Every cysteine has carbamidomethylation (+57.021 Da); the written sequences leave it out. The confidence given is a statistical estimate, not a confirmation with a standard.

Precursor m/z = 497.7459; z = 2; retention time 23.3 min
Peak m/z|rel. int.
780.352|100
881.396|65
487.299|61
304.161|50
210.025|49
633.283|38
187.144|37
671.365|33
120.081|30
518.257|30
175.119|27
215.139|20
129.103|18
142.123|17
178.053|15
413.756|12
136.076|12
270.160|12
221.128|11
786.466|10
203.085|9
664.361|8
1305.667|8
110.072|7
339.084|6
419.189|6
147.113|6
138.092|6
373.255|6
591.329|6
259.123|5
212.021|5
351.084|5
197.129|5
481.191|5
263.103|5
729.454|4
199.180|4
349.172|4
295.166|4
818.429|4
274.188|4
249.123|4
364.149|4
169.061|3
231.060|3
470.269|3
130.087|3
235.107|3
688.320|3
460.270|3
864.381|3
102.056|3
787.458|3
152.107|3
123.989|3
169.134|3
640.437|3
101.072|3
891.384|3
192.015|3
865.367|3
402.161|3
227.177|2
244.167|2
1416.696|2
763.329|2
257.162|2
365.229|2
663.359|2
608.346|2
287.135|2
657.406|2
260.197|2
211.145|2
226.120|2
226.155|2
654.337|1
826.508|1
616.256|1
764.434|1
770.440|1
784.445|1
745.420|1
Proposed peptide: ITFDVDER
Assignment confidence: 99%
Chemical formula: C43H67N11O16
Precursor error: +0.5 ppm
Explained intensity: 52%
Bond coverage: 7 of 7
Source protein: Proteasome 26S subunit, nonATPase, 1, putative (ACA1_128490, L8GVI7)
Protein positions: 915-922
Observed mass: 993.477 Da
Residues the ladder does not order: none
What each peak is: 102.056 [immonium E] | 120.081 [immonium F] | 175.119 [y1+] | 187.144 [a2+] | 197.129 [b2-H2O+] | 215.139 [b2+] | 221.128 [int. TF-CO] | 235.107 [int. FD-CO] | 249.123 [int. TF] | 263.103 [int. FD] | 287.135 [y2-NH3+] | 304.161 [y2+] | 364.149 [int. TFD] | 402.161 [y3-NH3+] | 419.189 [y3+] | 518.257 [y4+] | 616.256 [y5-NH3+] | 633.283 [y5+] | 763.329 [y6-NH3+] | 780.352 [y6+] | 864.381 [y7-NH3+] | 881.396 [y7+]

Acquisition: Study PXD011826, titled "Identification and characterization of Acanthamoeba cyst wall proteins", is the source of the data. Sampled organism(s): Acanthamoeba castellanii str. Neff. Sample conditions: strain: Neff; material: purified mature cyst walls. Proteolytic enzyme: trypsin.